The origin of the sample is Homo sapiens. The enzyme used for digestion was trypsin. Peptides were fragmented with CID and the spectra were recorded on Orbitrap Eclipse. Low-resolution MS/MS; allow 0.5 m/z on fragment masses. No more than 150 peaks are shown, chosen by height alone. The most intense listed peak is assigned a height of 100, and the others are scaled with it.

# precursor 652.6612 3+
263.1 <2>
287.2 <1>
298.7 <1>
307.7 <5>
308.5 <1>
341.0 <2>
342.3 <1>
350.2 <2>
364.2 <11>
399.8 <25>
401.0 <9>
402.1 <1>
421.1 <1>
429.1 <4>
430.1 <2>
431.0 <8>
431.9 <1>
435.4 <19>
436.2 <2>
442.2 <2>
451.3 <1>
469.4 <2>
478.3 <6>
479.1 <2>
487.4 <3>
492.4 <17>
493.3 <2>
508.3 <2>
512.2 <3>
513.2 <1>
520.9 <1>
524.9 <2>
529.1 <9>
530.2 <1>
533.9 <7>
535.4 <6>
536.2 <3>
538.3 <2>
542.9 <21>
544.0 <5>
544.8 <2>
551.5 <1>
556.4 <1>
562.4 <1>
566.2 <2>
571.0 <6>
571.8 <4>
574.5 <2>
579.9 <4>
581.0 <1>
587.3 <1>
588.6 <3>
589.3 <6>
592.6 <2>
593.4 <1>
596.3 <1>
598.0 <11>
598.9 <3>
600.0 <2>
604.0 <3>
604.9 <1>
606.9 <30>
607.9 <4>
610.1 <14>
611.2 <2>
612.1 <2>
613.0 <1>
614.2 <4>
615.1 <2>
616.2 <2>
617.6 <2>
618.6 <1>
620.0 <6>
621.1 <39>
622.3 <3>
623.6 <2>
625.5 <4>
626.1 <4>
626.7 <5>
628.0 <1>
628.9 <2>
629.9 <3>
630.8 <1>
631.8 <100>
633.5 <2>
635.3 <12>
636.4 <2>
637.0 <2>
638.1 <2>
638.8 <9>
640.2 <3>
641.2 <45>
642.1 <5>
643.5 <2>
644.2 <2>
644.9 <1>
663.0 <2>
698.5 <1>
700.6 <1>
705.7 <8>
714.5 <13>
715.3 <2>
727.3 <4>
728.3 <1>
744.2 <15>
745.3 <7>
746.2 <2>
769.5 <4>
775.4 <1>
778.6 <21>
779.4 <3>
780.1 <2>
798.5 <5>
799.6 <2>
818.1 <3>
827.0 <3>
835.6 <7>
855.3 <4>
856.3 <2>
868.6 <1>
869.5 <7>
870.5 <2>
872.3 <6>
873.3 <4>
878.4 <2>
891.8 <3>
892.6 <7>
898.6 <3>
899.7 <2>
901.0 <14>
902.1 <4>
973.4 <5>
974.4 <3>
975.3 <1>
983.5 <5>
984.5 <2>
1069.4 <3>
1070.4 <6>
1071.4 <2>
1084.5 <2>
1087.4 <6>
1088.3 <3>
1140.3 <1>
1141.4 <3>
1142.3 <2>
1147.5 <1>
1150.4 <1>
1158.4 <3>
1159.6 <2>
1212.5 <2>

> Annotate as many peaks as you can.
y3 (401.0), y4 (529.1), y6 (744.2), y7 (872.3), y8 (973.4), y9 (1087.4), y10 (1158.4), b4 (727.3), b4++ (364.2), b5 (798.5), b5++ (399.8), b6 (869.5), b6++ (435.4), b7 (983.5), b7++ (492.4), b8++ (542.9), b9++ (606.9), b11++ (714.5), b12++ (778.6), b14++ (901.0), y5-NH3 (640.2), b9-H2O++ (598.0), b10-H2O++ (641.2), y3 M+1 (402.1), y4 M+1 (530.2), b4 M+1 (728.3), y6 M+1 (745.3), b5 M+1 (799.6), b6 M+1 (870.5), y7 M+1 (873.3), y8 M+1 (974.4), b7 M+1 (984.5), y9 M+1 (1088.3), y10 M+1 (1159.6)

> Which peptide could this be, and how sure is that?
1) (+304.21)-HTALAANTQSQQNMH, secure

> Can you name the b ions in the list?
b4, b5, b6, b7, b8, b9, b11, b12 and b14.

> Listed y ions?
y3, y4, y6, y7, y8, y9 and y10.

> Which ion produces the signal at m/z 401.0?
The peak at m/z 401.0 belongs to y3, i.e. the last 3 residues (NMH), charge 1+.